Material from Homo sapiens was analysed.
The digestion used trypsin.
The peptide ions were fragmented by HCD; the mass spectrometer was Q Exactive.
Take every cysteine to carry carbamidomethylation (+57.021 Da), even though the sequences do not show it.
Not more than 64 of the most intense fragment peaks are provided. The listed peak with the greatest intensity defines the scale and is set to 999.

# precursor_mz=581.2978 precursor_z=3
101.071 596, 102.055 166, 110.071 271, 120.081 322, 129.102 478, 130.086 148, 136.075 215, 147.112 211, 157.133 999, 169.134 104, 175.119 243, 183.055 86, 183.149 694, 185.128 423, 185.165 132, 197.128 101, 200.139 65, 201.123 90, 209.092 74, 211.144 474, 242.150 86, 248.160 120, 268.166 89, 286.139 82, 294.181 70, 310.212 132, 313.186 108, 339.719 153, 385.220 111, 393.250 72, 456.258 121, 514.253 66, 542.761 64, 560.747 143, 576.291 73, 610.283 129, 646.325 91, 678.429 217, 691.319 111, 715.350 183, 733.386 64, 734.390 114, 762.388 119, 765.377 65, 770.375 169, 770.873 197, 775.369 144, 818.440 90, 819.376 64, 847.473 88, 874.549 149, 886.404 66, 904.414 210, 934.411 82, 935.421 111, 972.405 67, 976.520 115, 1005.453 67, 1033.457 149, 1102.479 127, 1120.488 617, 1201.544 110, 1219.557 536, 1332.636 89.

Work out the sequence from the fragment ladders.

From precursor m/z 581.2978 and charge 3+, the neutral mass comes to 1740.872 Da.

y ions in order from the C-terminus, measured from water plus a proton (19.018):
y1 147.112: +128.094 = K
y2 248.160: +101.048 = T
y3 385.220: +137.060 = H
y4 456.258: +71.038 = A
y5 646.325: +190.067 = W(+3.99)
y6 775.369: +129.044 = E
y7 904.414: +129.045 = E
y8 1033.457: +129.043 = E
y9 1120.488: +87.031 = S
y10 1219.557: +99.069 = V
y11 1332.636: +113.079 = L/I
Delta (MH+ - last y): 409.24 = a gap that this step does not resolve

b ions, from the N-terminus, starting at a proton (1.007):
b2 185.128: +184.121 = a gap consistent with A + L/I
b3 313.186: +128.058 = Q

Across the two ladders, b 313.186 to the complement of y 1332.636: 97.06 = P

Putting the steps together: [184.121 Da]QPLVSEEEW[Trp->Kynurenin]AHTK. This is not a full sequence. Read L as L or I.

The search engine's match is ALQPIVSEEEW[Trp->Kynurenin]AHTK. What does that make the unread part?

AL weighs 184.121, for the gap of 184.121.
Whole peptide: calculated 1740.868 Da, measured 1740.872.

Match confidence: 90%
Fragment annotation:
| m/z | ion |
|---|---|
| 157.13 | a2 |
| 183.15 | internal-PI-28 |
| 1120.49 | y9 |
| 101.07 | Q immonium |
| 1219.56 | y10 |
| 129.10 | y1-18 |
| 211.14 | internal-PI |
| 185.13 | b2 |
| 110.07 | H immonium |
| 147.11 | y1 |
| 904.41 | y7 |
| 770.87 | y13-17^2 |
| 715.35 | y12^2 |
| 770.38 | y13-18^2 |
| 102.06 | E immonium |
| 1033.46 | y8 |
| 130.09 | y1-17 |
| 775.37 | y6 |
| 560.75 | y9^2 |
| 310.21 | internal-PIV |
| 610.28 | y10^2 |
| 1102.48 | y9-18 |
| 456.26 | y4 |
| 248.16 | y2 |
| 385.22 | y3 |
| 1201.54 | y10-18 |
| 313.19 | b3 |
| 646.33 | y5 |
| 1332.64 | y11 |
| 242.15 | internal-LQ |
| 886.40 | y7-18 |